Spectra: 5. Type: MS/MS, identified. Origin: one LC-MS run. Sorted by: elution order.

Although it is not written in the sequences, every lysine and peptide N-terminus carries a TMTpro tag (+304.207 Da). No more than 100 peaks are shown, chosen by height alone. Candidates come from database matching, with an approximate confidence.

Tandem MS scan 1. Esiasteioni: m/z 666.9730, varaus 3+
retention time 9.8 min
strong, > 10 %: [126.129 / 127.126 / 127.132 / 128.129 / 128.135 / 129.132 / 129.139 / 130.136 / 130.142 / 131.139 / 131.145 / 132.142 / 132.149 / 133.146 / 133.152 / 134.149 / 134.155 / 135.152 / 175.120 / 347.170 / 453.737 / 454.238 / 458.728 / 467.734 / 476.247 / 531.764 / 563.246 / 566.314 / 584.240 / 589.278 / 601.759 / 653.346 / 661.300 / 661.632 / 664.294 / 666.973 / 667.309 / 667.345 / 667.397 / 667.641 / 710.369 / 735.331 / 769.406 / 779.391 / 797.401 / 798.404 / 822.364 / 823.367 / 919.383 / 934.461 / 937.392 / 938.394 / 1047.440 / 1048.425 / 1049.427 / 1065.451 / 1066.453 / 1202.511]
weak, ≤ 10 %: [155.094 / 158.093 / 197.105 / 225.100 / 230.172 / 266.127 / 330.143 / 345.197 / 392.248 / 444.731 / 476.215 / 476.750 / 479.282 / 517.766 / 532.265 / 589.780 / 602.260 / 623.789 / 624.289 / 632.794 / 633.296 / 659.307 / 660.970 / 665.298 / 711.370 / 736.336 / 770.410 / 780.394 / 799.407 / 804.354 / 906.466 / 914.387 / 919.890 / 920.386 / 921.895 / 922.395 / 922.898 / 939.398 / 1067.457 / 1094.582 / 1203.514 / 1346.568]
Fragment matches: {"175.120": "y1", "347.170": "y3", "476.215": "y4", "563.246": "y5", "664.294": "y6", "735.331": "y7", "822.364": "y8", "937.392": "y9", "1065.451": "y10", "1202.511": "y11", "601.759": "y11++", "1346.568": "y13", "392.248": "b1", "479.282": "b2", "566.314": "b3", "653.346": "b4", "710.369": "b5", "797.401": "b6", "934.461": "b7", "467.734": "b7++", "531.764": "b8++", "589.278": "b9++", "632.794": "b10++", "158.093": "y1-NH3", "330.143": "y3-NH3", "804.354": "y8-H2O", "919.383": "y9-H2O", "1047.440": "y10-H2O", "1048.425": "y10-NH3", "779.391": "b6-H2O", "458.728": "b7-H2O++", "623.789": "b10-H2O++", "659.307": "b11-H2O++", "769.406": "a6", "906.466": "a7", "660.970": "parent-H2O+++", "661.300": "parent-NH3+++", "666.973": "parent+++", "197.105": "int. SH-CO", "225.100": "int. SH", "266.127": "int. HQ", "126.129": "reporter ion", "127.126": "reporter ion", "127.132": "reporter ion", "128.129": "reporter ion", "128.135": "reporter ion", "129.132": "reporter ion", "129.139": "reporter ion", "130.136": "reporter ion", "130.142": "reporter ion", "131.139": "reporter ion", "131.145": "reporter ion", "132.142": "reporter ion", "132.149": "reporter ion", "133.146": "reporter ion", "133.152": "reporter ion", "134.149": "reporter ion", "134.155": "reporter ion", "135.152": "reporter ion", "532.265": "b8++ 13C", "589.780": "b9++ 13C", "602.260": "y11++ 13C", "624.289": "b10-H2O++ 13C", "633.296": "b10++ 13C", "661.632": "parent-NH3+++ 13C", "665.298": "y6 13C", "667.309": "parent+++ 13C", "667.641": "parent+++ 13C2", "711.370": "b5 13C", "736.336": "y7 13C", "770.410": "a6 13C", "780.394": "b6-H2O 13C", "798.404": "b6 13C", "799.407": "b6 13C2", "823.367": "y8 13C", "920.386": "y9-H2O 13C", "938.394": "y9 13C", "939.398": "y9 13C2", "1049.427": "y10-NH3 13C", "1066.453": "y10 13C", "1067.457": "y10 13C2", "1203.514": "y11 13C"}
Top candidate: SSSSGSHQDSATSEGDR
Confidence in the match: 99%
Also possible: none found
Modified residues: only the fixed ones
Formula: C70[13C]7H124N24[15N]2O36
Measured neutral mass: 1997.897 Da
Order not shown by the fragments: G15-D16

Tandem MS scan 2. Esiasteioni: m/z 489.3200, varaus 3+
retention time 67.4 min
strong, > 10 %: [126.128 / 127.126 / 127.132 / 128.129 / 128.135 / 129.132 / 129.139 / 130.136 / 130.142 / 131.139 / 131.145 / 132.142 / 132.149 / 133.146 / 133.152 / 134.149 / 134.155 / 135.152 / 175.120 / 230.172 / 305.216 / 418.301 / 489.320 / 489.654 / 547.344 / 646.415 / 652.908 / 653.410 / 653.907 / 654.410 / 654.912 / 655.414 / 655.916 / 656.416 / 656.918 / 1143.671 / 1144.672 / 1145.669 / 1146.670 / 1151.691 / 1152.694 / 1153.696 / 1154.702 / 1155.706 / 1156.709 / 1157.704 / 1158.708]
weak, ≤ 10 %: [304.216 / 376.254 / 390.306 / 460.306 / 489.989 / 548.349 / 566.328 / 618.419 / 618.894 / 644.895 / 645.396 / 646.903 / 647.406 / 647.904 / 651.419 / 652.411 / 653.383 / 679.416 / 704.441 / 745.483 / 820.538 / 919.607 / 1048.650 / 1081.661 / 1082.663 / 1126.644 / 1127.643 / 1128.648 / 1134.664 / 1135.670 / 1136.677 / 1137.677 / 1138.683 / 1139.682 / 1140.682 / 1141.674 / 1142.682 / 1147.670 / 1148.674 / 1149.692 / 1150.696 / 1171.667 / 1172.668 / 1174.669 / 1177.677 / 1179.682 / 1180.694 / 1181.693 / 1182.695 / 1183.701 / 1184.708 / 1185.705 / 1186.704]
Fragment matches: {"175.120": "y1", "304.216": "y2++", "820.538": "y4", "919.607": "y5", "460.306": "y5++", "1048.650": "y6", "418.301": "b1", "547.344": "b2", "646.415": "b3", "745.483": "b4", "704.441": "y3-NH3", "390.306": "a1", "618.419": "a3", "489.320": "parent+++", "305.216": "whole tag", "126.128": "reporter ion", "127.126": "reporter ion", "127.132": "reporter ion", "128.129": "reporter ion", "128.135": "reporter ion", "129.132": "reporter ion", "129.139": "reporter ion", "130.136": "reporter ion", "130.142": "reporter ion", "131.139": "reporter ion", "131.145": "reporter ion", "132.142": "reporter ion", "132.149": "reporter ion", "133.146": "reporter ion", "133.152": "reporter ion", "134.149": "reporter ion", "134.155": "reporter ion", "135.152": "reporter ion", "489.654": "parent+++ 13C", "489.989": "parent+++ 13C2", "548.349": "b2 13C"}
Top candidate: LEVVNKR
Confidence in the match: 95%
Also possible: none found
Modified residues: only the fixed ones
Formula: C53[13C]14H118N14[15N]4O17
Measured neutral mass: 1464.938 Da
Order not shown by the fragments: none

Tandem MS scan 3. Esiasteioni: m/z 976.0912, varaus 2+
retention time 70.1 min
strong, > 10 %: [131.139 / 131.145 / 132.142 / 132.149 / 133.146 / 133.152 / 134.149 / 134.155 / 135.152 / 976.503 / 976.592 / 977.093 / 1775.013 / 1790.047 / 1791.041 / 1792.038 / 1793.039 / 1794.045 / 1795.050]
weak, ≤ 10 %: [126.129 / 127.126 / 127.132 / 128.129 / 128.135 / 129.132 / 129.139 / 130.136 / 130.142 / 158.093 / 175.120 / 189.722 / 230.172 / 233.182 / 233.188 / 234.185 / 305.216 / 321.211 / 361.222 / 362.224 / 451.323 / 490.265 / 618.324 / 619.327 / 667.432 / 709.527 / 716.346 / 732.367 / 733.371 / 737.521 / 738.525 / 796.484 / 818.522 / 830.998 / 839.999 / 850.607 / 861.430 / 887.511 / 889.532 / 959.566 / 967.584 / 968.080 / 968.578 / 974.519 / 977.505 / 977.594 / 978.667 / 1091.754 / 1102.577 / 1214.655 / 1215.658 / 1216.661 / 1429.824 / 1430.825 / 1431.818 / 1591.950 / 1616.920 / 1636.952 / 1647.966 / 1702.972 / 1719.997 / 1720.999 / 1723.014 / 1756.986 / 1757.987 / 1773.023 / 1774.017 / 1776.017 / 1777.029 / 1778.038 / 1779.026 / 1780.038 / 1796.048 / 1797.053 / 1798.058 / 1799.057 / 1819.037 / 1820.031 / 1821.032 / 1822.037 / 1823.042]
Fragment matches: {"175.120": "y1", "361.222": "y3", "490.265": "y4", "618.324": "y5", "732.367": "y6", "1214.655": "y10", "737.521": "b1", "850.607": "b2", "978.667": "b3", "1091.754": "b4", "667.432": "b6++", "158.093": "y1-NH3", "709.527": "a1", "967.584": "parent-NH3++", "305.216": "whole tag", "126.129": "reporter ion", "127.126": "reporter ion", "127.132": "reporter ion", "128.129": "reporter ion", "128.135": "reporter ion", "129.132": "reporter ion", "129.139": "reporter ion", "130.136": "reporter ion", "130.142": "reporter ion", "131.139": "reporter ion", "131.145": "reporter ion", "132.142": "reporter ion", "132.149": "reporter ion", "133.146": "reporter ion", "133.152": "reporter ion", "134.149": "reporter ion", "134.155": "reporter ion", "135.152": "reporter ion", "362.224": "y3 13C", "619.327": "y5 13C", "733.371": "y6 13C", "738.525": "b1 13C"}
Top candidate: KLQLQNQESVR
Confidence in the match: 90%
Also possible: none found
Modified residues: only the fixed ones
Formula: C72[13C]14H149N21[15N]4O25
Measured neutral mass: 1950.168 Da
Order not shown by the fragments: S9-V10

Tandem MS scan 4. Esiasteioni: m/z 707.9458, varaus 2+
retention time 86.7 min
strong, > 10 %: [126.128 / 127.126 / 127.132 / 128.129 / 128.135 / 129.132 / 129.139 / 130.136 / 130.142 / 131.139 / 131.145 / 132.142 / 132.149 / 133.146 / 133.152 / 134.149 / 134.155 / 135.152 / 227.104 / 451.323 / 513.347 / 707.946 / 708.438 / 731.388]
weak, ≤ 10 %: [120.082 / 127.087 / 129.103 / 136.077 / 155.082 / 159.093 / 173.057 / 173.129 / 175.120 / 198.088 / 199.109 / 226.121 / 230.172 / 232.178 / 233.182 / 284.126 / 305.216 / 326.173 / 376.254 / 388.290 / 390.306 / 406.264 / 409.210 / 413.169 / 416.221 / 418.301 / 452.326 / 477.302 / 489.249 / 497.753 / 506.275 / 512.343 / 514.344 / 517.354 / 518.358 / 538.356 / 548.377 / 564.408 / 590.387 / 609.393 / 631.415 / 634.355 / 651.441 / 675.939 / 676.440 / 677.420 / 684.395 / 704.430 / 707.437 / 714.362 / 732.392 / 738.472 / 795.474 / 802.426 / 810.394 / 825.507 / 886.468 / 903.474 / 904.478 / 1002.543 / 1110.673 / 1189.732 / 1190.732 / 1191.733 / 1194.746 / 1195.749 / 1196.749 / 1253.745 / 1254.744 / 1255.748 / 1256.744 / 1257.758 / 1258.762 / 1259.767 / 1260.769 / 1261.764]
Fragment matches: {"451.323": "y1", "564.408": "y2", "651.441": "y3", "738.472": "y4", "825.507": "y5", "406.264": "b1", "477.302": "b2", "590.387": "b3", "677.420": "b4", "707.946": "parent++", "305.216": "whole tag", "126.128": "reporter ion", "127.126": "reporter ion", "127.132": "reporter ion", "128.129": "reporter ion", "128.135": "reporter ion", "129.132": "reporter ion", "129.139": "reporter ion", "130.136": "reporter ion", "130.142": "reporter ion", "131.139": "reporter ion", "131.145": "reporter ion", "132.142": "reporter ion", "132.149": "reporter ion", "133.146": "reporter ion", "133.152": "reporter ion", "134.149": "reporter ion", "134.155": "reporter ion", "135.152": "reporter ion", "452.326": "y1 13C"}
Top candidate: TALSSSLK
Confidence in the match: 90%
Also possible: none found
Modified residues: only the fixed ones
Formula: C50[13C]14H113N11[15N]4O19
Measured neutral mass: 1413.877 Da
Order not shown by the fragments: none

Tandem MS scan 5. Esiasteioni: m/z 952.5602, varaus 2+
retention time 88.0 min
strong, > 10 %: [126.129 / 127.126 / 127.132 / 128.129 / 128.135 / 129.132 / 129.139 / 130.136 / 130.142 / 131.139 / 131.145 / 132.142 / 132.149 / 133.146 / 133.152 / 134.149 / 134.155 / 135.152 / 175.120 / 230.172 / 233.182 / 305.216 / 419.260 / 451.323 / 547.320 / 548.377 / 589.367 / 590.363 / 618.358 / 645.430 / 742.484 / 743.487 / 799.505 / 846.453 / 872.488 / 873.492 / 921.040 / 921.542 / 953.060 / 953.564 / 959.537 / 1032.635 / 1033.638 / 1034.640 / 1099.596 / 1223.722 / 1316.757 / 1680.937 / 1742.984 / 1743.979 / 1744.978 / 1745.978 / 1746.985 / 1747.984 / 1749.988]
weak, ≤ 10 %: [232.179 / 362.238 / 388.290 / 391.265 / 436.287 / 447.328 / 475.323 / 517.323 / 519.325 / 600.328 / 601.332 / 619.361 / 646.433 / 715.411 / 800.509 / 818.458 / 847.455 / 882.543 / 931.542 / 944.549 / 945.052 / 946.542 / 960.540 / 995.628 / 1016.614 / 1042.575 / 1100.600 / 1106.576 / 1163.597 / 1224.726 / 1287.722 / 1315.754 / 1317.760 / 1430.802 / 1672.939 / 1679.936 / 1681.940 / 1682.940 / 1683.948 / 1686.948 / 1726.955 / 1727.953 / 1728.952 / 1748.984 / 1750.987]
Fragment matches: {"175.120": "y1", "600.328": "y5", "1032.635": "y6", "1315.754": "y9", "362.238": "b1", "475.323": "b2", "589.367": "b3", "872.488": "b6", "447.328": "a2", "305.216": "whole tag", "126.129": "reporter ion", "127.126": "reporter ion", "127.132": "reporter ion", "128.129": "reporter ion", "128.135": "reporter ion", "129.132": "reporter ion", "129.139": "reporter ion", "130.136": "reporter ion", "130.142": "reporter ion", "131.139": "reporter ion", "131.145": "reporter ion", "132.142": "reporter ion", "132.149": "reporter ion", "133.146": "reporter ion", "133.152": "reporter ion", "134.149": "reporter ion", "134.155": "reporter ion", "135.152": "reporter ion", "873.492": "b6 13C"}
Top candidate: GINPADKPAWAR
Confidence in the match: 90%
Also possible: none found
Modified residues: only the fixed ones
Formula: C74[13C]14H140N20[15N]4O22
Measured neutral mass: 1903.106 Da
Order not shown by the fragments: P4-D6, P8-A11

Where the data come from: Sample species: Mus musculus. Hippocampal tissue fractions run on short gels, in-gel trypsin digestion, TMT18-plex labelling, pooled, basic pH RP fractionation, nano C18 90 min gradient LC-MS/MS on Orbitrap Exploris 480, data-dependent HCD. Sample details: run type: fraction series; material: hippocampus; fraction: 13. Protease used: trypsin. Which instrument and fragmentation? Orbitrap Exploris 480 and HCD.